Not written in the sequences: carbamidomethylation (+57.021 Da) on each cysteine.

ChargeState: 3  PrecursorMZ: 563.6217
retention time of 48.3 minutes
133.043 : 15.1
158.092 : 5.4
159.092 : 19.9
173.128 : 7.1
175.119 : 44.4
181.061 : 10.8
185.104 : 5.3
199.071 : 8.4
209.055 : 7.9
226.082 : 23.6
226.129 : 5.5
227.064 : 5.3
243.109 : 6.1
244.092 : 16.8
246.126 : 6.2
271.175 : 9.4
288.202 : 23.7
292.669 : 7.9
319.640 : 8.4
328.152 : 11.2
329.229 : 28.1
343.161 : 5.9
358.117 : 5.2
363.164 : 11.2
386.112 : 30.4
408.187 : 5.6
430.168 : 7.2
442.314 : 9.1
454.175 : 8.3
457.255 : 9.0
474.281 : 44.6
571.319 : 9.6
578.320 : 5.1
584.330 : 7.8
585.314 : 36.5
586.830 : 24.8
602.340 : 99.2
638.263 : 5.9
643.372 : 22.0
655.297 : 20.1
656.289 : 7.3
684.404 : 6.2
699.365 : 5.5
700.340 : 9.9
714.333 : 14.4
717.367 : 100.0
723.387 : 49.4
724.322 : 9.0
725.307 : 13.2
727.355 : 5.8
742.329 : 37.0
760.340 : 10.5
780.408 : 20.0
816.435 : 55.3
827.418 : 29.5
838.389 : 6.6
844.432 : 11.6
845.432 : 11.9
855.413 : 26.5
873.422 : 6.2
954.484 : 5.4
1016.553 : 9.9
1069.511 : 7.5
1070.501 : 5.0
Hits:
1) ENCIRSIVDQWIR | 0.99
Mods: only the fixed ones | Theoretical neutral mass: 1687.8464 Da | Mass error: -1.9 ppm | Intensity explained: 75% | Bond coverage: 12 of 12 | Residues whose order the peaks leave open: none
What each peak is:
imm C(cam) 133.04
y1-NH3 158.09
imm W 159.09
y1 175.12
b2-H2O 226.08
b2-NH3 227.06
b2 244.09
y2-NH3 271.18
y2 288.20
b5-H2O^2 328.15
internal-VDQ 343.16
b3-H2O 386.11
y3-NH3 457.26
y3 474.28
y9-NH3^2 578.32
y4-H2O 584.33
y4-NH3 585.31
y9^2 586.83
y4 602.34
y10^2 643.37
b5-H2O 655.30
y5-NH3 700.34
y5 717.37
y11^2 723.39
b6-H2O 742.33
b6 760.34
y12^2 780.41
y6 816.44
a7 845.43
b7-H2O 855.41
b7 873.42
b8-H2O 954.48
y8 1016.55
b9-H2O 1069.51
b9-NH3 1070.50

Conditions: Sample details: run type: standard. These are HCD spectra. Origin: chemical peptide synthesis.